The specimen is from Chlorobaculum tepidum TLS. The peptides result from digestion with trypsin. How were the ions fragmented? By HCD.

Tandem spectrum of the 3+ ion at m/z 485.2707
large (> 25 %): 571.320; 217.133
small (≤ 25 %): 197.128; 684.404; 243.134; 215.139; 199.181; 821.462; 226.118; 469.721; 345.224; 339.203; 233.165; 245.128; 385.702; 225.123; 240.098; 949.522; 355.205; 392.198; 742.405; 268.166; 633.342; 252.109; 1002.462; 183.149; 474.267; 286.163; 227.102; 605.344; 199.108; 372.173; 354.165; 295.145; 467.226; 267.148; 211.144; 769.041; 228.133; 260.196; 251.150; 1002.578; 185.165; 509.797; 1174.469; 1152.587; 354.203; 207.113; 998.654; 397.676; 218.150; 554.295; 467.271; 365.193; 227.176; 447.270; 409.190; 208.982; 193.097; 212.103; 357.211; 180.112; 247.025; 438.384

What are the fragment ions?
- y3 +VAR, 345.22
- y4 +E, 474.27
- y5 +P, 571.32
- y5^2, 286.16
- y6 +L, 684.40
- y7 +H, 821.46
- y8 +Q, 949.52
- y10^2 +FI, 605.34
- b2 +PF, 245.13
- b3 +F, 392.20
- b5 +IQ, 633.34
- b6^2 +H, 385.70
- y5-NH3, 554.30
- a2, 217.13

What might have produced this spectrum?
PFFIQHLPEVAR [very high, 99%]

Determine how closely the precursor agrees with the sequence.
Taking 485.2699 as the calculated m/z, the error equals +1.7 ppm.

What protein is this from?
Hydrolase, haloacid dehalogenase-like family (CT1315, Q8KCU5), residues 617 to 628.

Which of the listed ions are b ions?
b2, b3, b5 and b6.

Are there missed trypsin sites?
None present.